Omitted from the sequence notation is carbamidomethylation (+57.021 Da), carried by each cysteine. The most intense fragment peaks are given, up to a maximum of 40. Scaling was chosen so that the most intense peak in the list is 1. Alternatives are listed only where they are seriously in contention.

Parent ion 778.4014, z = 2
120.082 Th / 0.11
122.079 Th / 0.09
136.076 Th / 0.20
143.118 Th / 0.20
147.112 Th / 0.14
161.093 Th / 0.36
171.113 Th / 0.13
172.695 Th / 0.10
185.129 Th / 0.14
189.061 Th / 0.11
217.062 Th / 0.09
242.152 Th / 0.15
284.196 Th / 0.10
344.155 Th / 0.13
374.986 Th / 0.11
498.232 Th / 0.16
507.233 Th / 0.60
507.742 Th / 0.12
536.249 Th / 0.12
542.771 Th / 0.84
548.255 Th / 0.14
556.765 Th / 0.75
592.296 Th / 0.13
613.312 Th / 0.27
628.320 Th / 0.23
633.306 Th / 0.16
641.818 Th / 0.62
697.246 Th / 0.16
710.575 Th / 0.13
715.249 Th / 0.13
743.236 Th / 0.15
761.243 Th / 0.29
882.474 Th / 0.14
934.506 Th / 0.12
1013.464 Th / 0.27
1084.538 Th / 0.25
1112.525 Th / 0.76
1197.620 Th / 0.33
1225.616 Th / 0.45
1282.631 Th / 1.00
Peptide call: TGNAGARPACGVIGIAA (90%)
Modified residues: only the fixed ones | Chemical formula: C64H110N22O21S | Calculated mass: 1554.7937 Da | Mass error: -3.5 ppm | Bond coverage: 7 of 16 | Protein's organism: Aspergillus oryzae | Order taken from the database: T1-A4, G5-R7, P8-G11
Annotated peaks:
143.118,int IG-CO
161.093,y2
171.113,int IG
185.129,int IA
242.152,int GIA
284.196,int IGI
344.155,b4
498.232,b11-H2O^2+
507.233,b11^2+
548.255,b12-NH3^2+
556.765,b12^2+
613.312,b13^2+
628.320,b7
633.306,b14-NH3^2+
641.818,b14^2+
1013.464,b11
1084.538,a12
1112.525,b12
1197.620,a13
1225.616,b13
1282.631,b14

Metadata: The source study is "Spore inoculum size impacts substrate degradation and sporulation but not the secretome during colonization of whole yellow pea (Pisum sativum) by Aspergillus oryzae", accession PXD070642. Organisms in this study: Lathyrus oleraceus and Aspergillus oryzae RIB40. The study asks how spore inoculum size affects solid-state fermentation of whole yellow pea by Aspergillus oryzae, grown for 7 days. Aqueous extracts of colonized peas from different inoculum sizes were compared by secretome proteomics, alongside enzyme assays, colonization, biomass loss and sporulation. For digestion, trypsin was used. The mass spectrometer used for acquisition was Orbitrap Exploris 480.